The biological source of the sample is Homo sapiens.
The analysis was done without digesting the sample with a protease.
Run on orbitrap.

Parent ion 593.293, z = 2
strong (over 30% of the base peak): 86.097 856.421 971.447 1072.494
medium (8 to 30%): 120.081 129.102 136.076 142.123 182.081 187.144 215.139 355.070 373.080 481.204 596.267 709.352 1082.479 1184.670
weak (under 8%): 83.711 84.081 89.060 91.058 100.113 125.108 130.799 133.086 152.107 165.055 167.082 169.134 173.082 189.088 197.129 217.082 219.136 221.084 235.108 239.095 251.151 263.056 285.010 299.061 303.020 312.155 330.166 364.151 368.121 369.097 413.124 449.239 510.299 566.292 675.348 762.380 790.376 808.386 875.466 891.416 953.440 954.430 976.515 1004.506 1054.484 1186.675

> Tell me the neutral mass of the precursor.
1184.571 Da, which is the difference m/z − 1.00728 multiplied by 2.

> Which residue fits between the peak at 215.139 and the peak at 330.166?
Subtraction gives 115.027, which matches the residue mass of aspartate (D) (115.027).

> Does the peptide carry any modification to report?
No reportable modification.

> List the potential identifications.
LTDFIREEY [high]

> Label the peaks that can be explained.
imm. L/I (86.097), imm. F (120.081), imm. Y (136.076), y1 (182.081), a2 (187.144), int TD-CO (189.088), b2-H2O (197.129), b2 (215.139), int TD (217.082), b3-H2O (312.155), b3 (330.166), int TDF (364.151), y4 (596.267), y5 (709.352), y6 (856.421), b7 (875.466), y7-H2O (953.440), y7-NH3 (954.430), y7 (971.447), a8 (976.515), b8 (1004.506), y8-H2O (1054.484), y8 (1072.494)

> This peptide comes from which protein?
Threonine--tRNA ligase 2, cytoplasmic (TARS3, A2RTX5), residues 435 to 443.

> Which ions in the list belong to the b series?
b2, b3, b7 and b8.